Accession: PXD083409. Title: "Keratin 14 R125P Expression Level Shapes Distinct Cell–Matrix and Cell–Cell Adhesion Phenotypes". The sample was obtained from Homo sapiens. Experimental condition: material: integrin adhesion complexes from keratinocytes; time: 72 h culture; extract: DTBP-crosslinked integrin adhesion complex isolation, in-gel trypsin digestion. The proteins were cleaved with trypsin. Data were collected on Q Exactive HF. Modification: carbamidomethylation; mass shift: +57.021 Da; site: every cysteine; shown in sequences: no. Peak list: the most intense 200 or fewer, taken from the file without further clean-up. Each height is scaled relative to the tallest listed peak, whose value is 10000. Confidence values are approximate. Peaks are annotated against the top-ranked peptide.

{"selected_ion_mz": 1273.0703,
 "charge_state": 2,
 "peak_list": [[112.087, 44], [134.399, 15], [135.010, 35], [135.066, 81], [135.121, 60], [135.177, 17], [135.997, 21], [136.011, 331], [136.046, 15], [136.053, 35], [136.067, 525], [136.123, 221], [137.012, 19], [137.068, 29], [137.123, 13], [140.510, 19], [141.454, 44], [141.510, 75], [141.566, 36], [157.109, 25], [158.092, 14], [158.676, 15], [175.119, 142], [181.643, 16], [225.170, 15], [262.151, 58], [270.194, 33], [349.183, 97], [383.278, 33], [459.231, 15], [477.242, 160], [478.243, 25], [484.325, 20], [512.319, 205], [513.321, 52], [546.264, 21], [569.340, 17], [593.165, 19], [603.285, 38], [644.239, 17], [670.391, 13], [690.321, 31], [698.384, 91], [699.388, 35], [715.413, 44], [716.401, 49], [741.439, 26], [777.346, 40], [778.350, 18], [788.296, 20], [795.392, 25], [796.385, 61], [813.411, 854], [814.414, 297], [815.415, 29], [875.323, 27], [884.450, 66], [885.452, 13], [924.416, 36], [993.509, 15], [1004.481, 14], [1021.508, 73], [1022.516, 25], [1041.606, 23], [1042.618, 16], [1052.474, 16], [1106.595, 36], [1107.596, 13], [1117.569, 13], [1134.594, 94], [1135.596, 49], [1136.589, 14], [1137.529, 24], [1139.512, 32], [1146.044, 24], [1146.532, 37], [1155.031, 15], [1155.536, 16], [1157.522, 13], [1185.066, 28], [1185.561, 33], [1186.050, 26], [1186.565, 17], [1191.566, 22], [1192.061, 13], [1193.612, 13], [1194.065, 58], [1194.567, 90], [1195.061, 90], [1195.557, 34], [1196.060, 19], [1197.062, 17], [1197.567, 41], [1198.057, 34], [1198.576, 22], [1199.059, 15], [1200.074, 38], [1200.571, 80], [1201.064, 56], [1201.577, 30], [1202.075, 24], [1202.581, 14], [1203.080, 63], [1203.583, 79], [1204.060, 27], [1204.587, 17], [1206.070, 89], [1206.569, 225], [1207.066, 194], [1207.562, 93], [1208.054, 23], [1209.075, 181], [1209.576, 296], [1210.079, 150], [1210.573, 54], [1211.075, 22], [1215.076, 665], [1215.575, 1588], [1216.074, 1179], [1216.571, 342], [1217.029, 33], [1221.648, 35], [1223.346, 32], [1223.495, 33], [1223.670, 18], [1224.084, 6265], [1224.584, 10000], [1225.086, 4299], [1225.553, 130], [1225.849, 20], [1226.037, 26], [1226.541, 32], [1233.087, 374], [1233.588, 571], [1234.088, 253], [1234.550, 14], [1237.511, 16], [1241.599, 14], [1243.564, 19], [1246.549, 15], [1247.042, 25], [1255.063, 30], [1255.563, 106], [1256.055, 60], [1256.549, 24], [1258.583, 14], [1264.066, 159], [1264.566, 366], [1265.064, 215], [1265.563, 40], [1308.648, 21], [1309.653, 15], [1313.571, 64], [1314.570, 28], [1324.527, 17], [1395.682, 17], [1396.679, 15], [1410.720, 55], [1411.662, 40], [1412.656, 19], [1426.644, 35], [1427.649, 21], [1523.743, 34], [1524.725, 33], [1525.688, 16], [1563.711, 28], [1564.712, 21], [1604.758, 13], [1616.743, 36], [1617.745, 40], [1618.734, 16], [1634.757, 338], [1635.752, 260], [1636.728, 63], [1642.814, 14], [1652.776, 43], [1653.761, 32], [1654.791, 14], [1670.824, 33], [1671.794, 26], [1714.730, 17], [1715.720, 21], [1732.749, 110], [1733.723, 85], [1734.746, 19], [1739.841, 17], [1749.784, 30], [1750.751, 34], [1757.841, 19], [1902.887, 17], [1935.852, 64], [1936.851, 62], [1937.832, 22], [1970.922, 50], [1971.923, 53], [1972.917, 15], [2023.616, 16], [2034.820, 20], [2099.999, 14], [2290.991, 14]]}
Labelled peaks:
mz,ion
175.119,y_1 +R
262.151,y_2 +S
349.183,y_3 +S
477.242,y_4 +Q
1157.522,y_11
270.194,b_2 +RL
383.278,b_3 +L
512.319,b_4 +E
569.340,b_5 +G
698.384,b_6 +E
813.411,b_7 +D
884.450,b_8 +A
1021.508,b_9 +H
1134.594,b_10 +L
157.109,y_1-H2O
158.092,y_1-NH3
459.231,y_4-H2O
546.264,y_5-H2O
603.285,y_6-H2O
690.321,y_7-H2O
777.346,y_8-H2O
924.416,y_9-H2O
1052.474,y_10-H2O
1139.512,y_11-H2O
1313.571,y_13-H3PO4
1563.711,y_15-H3PO4
1634.757,y_16-H3PO4
1714.730,y_16-H2O
1749.784,y_17-H3PO4
1935.852,y_19-H3PO4
796.385,b_7-NH3
1004.481,b_9-NH3
1117.569,b_10-NH3
1739.841,b_16-H3PO4
1970.922,b_19-H3PO4
484.325,a_4
670.391,a_6
993.509,a_9
1106.595,a_10
1224.084,precursor-H3PO4++
1264.066,precursor-H2O++
1264.566,precursor-NH3++
112.087,immonium R-NH3
478.243,y_4 M+1
513.321,b_4 M+1
699.388,b_6 M+1
778.350,y_8-H2O M+1
814.414,b_7 M+1
815.415,b_7 M+2
885.452,b_8 M+1
1022.516,b_9 M+1
1107.596,a_10 M+1
1135.596,b_10 M+1
1224.584,precursor-H3PO4++ M+1
1225.086,precursor-H3PO4++ M+2
1265.064,precursor-NH3++ M+1
1265.563,precursor-NH3++ M+2
1314.570,y_13-H3PO4 M+1
1564.712,y_15-H3PO4 M+1
1635.752,y_16-H3PO4 M+1
1715.720,y_16-H2O M+1
1936.851,y_19-H3PO4 M+1
1971.923,b_19-H3PO4 M+1
1972.917,b_19-H3PO4 M+2
Possible identities:
* RLLEGEDAHLS(ph)SSQFSSGSQSSR 15%
* RLLEGEDAHLSSS(ph)QFSSGSQSSR 15%
* RLLEGEDAHLSSSQFSS(ph)GSQSSR 15%
* RLLEGEDAHLSSSQFS(ph)SGSQSSR 15%
* something unlisted 40%